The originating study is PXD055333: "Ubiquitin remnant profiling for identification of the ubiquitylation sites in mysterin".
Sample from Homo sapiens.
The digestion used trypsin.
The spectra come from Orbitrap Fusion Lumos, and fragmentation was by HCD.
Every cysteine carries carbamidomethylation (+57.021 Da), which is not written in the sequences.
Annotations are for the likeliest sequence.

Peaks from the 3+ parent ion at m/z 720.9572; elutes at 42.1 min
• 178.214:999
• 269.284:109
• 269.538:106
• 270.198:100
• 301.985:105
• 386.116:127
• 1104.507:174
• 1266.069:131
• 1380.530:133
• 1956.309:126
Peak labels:
ion	m/z
y8	1104.507
b3-H2O	386.116
ID: ENCMYQACPTQDCNK(+114.04)K
Match confidence: 55%
Neutral mass: 2159.850 Da